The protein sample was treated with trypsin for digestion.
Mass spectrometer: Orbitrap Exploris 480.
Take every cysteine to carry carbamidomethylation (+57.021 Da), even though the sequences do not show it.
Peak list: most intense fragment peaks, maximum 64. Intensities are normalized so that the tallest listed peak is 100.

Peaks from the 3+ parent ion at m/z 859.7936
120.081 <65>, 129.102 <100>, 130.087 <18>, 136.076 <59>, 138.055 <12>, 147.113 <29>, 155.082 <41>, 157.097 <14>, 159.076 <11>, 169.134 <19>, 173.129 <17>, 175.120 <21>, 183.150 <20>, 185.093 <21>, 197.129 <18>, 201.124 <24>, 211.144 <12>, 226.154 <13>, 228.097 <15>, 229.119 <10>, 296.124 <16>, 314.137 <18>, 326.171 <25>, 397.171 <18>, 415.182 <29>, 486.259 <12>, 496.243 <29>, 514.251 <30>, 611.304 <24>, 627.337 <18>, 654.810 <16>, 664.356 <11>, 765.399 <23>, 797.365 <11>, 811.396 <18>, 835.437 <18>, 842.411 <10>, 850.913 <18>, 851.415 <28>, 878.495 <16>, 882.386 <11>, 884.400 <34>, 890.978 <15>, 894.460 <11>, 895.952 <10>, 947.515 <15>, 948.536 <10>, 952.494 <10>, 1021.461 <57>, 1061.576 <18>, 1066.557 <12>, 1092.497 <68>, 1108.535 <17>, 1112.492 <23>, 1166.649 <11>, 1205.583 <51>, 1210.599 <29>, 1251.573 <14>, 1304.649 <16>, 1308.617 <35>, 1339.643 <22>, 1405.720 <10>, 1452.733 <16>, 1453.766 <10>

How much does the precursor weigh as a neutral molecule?
2576.359 Da, which is the difference m/z − 1.00728 multiplied by 3.

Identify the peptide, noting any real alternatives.
GTSPLDILSIKIEGSGMLTTTDSIK
How sure: 0.99

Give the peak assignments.
147.113  y1
664.356  y6
765.399  y7
878.495  y8
1066.557  y10
1210.599  y12
1339.643  y13
1452.733  y14
890.978  y17++
947.515  y18++
1061.576  y20++
1166.649  y22++
159.076  b2
129.102  y1-H2O
130.087  y1-NH3
228.097  b3-H2O

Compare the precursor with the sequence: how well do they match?
With a calculated m/z of 859.7946, the error comes to -1.1 ppm.

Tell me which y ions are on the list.
y1, y6, y7, y8, y10, y12, y13, y14, y17, y18, y20 and y22.

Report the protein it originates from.
Vitellogenin domain-containing protein (LOC127368055, A0A8P4GC27), residues 1324 to 1348.